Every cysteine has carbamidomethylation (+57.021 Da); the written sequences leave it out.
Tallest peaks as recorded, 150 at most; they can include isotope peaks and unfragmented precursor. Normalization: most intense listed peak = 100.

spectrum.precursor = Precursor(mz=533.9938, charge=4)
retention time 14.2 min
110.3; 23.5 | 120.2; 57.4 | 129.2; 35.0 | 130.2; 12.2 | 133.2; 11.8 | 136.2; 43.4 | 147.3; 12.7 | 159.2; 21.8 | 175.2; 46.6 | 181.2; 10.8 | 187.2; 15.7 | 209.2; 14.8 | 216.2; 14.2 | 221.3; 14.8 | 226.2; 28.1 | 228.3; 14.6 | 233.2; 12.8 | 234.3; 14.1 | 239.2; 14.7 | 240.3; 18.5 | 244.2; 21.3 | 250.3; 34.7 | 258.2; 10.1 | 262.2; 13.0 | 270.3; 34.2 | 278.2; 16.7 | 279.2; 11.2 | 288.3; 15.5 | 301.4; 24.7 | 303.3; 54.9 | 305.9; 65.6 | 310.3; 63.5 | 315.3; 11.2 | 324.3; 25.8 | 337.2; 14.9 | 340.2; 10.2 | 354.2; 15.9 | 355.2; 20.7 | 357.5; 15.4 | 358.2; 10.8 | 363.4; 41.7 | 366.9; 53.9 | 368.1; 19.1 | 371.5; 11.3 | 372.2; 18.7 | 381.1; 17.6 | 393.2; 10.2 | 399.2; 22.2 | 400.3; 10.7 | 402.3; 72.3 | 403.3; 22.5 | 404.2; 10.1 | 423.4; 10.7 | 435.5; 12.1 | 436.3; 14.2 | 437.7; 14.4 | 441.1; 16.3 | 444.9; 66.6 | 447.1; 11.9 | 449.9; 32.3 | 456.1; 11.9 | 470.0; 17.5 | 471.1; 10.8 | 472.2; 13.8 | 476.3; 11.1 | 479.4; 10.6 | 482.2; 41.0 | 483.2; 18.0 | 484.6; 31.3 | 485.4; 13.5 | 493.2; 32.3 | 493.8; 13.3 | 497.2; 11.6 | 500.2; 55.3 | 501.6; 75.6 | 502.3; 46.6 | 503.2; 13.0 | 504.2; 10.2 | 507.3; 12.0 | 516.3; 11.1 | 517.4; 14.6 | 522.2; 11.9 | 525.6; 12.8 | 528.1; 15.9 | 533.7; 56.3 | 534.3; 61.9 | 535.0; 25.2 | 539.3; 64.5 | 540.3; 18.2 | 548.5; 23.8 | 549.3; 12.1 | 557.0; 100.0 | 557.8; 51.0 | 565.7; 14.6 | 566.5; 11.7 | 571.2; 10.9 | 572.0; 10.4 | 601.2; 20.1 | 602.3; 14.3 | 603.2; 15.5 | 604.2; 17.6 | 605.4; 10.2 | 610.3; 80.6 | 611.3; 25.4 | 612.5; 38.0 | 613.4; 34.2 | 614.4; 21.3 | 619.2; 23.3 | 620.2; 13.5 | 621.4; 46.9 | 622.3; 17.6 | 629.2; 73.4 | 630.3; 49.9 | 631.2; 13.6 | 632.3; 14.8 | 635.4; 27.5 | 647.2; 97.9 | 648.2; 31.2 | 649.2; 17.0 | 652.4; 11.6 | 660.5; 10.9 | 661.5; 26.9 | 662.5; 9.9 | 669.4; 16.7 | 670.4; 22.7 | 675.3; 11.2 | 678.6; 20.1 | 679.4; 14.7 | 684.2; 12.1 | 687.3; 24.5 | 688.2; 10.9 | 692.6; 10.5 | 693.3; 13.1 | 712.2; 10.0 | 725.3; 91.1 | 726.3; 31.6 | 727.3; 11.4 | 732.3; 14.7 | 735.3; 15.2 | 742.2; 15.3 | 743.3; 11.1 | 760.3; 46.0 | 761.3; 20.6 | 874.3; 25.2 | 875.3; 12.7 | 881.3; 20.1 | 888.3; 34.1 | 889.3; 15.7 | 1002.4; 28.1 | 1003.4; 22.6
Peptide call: CTHTFINEQNYDAHVQR (prob. 99%)
Mods: only the fixed ones
Protein match: Zinc finger protein ZIPIC (ZIPIC, Q9VAB8)
Organism: Drosophila melanogaster
Neutral mass: 2131.946 Da
Annotation: 120.2 F immonium, 136.2 Y immonium, 175.2 y1, 262.2 b2, 270.3 y4^2, 303.3 y2, 305.9 y5^2, 363.4 y6^2, 399.2 b3, 402.3 y3, 403.3 y3 13C, 500.2 b4, 501.6 y8^2, 539.3 y4, 540.3 y4 13C, 610.3 y5, 611.3 y5 13C, 647.2 b5, 648.2 b5 13C, 687.3 y11^2, 725.3 y6, 726.3 y6 13C, 760.3 b6, 761.3 b6 13C, 874.3 b7, 875.3 b7 13C, 888.3 y7, 889.3 y7 13C, 1002.4 y8

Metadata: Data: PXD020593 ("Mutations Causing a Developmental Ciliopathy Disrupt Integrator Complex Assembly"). The study's record names Drosophila melanogaster and Homo sapiens. The sample: strain: S2. Protease for the digest: trypsin. Mass spectrometer: Orbitrap Fusion. MS2 resolution: low (0.5 m/z tolerance).